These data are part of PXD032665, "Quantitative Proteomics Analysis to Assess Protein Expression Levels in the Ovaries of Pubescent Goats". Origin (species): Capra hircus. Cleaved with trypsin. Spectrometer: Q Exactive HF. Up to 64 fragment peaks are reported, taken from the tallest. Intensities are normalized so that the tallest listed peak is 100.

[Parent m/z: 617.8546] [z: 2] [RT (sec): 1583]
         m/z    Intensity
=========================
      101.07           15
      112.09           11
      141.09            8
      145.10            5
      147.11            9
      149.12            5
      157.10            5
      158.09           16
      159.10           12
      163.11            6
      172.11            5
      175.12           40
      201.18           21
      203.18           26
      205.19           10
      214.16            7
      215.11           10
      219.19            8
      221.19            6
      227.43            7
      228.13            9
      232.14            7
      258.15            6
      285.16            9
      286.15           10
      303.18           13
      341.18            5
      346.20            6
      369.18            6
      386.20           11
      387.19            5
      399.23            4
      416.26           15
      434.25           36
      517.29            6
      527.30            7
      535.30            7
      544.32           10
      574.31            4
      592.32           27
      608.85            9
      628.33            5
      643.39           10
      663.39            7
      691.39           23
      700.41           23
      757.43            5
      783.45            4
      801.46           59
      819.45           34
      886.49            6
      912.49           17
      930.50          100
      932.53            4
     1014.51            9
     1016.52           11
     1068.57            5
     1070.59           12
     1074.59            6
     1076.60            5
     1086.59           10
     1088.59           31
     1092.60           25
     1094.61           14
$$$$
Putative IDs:
1. (itraq8)-ETGVQIAGR (confidence 99%)
Precursor mass error: -3.0 ppm | Explained intensity: 52% | Backbone bonds with an ion: 8 of 8 | Observed mass: 1233.695 Da | Residues the ladder does not order: none
Peaks accounted for: immonium Q 101.07 | immonium R-NH3 112.09 | internal GV 157.10 | y1-NH3 158.09 | y1 175.12 | y2-NH3 215.11 | internal VQ 228.13 | y2 232.14 | internal TGV 258.15 | internal GVQ 285.16 | y3-NH3 286.15 | y3 303.18 | internal TGVQ 386.20 | y4-NH3 399.23 | y4 416.26 | b1 434.25 | b2-H2O 517.29 | y5-NH3 527.30 | b2 535.30 | y5 544.32 | b3-H2O 574.31 | b3 592.32 | parent-H2O(2+) 608.85 | y6 643.39 | a4 663.39 | b4 691.39 | y7 700.41 | y8-H2O 783.45 | y8 801.46 | b5 819.45 | b6 932.53